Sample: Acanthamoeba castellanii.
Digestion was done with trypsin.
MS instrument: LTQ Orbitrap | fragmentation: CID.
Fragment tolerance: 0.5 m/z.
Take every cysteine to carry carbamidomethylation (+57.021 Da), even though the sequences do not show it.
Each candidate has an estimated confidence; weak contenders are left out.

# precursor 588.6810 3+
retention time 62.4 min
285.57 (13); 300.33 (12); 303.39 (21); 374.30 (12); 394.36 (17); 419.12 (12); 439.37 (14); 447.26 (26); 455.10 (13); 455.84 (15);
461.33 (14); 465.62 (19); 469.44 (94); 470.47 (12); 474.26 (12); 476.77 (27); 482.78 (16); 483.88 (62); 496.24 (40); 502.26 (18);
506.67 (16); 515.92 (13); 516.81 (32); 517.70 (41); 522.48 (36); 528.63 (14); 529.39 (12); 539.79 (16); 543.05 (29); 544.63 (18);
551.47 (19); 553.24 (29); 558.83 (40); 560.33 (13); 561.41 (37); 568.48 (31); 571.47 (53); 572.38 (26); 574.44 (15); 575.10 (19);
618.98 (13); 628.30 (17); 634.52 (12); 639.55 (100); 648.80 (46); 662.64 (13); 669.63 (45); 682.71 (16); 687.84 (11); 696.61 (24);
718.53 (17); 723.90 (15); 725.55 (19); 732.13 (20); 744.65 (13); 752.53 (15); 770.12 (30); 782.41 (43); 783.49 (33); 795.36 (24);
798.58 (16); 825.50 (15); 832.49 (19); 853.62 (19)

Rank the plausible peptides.
ILNNLLTAIESIPPAGK
How sure: 95%
Alternative assignments: none found

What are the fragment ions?
y5 (469.44), y5 isotope (470.47), b9^2 (483.88), b5-17 (551.47), b5 (568.48), b12-18^2 (639.55), b12^2 (648.80), y7 (669.63), b7 (782.41), y8 (798.58), b8 (853.62)

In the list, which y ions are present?
y5, y7 and y8.